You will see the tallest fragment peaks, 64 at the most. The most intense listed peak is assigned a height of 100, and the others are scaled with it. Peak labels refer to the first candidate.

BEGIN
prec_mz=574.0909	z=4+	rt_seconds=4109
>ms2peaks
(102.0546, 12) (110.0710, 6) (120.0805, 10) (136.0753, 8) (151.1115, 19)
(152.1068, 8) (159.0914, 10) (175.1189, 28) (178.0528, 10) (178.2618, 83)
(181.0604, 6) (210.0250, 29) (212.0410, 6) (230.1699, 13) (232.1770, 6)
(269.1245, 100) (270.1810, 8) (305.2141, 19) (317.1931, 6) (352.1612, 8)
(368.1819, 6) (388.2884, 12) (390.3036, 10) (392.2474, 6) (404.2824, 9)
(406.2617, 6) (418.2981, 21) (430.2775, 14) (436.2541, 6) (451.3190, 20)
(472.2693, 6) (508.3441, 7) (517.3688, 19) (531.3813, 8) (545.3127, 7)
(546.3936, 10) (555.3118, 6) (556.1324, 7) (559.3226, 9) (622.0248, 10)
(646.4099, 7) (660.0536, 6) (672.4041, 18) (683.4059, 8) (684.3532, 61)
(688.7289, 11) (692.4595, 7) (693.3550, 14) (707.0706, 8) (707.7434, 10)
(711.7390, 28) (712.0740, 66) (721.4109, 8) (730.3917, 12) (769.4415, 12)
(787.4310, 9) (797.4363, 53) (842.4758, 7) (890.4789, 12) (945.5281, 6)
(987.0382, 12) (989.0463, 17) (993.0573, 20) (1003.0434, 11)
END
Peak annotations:
175.1189,y1
418.2981,b1
305.2141,whole tag
672.4041,y6
430.2775,y4
102.0546,E immonium
390.3036,a1
622.0248,b10(3+)
559.3226,y5
787.4310,y7
531.3813,b2
683.4059,b12(3+)
545.3127,y11(3+)
317.1931,y3
472.2693,y8(2+)
Top hit: [+304.2071]-LLEEK[+304.2071]ERDLELAAR (confident)
Modifications: a TMTpro tag on the N-terminus and a TMTpro tag on K5; Theoretical neutral mass: 2292.3298 Da; Explained intensity: 18%; Cleavages seen: 11 of 13; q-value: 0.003

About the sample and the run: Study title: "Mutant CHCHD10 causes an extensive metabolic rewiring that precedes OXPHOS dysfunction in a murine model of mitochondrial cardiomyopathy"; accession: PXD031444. This sample is of Mus musculus origin. The protease here was trypsin. Spectra were recorded on Orbitrap Fusion Lumos using HCD fragmentation.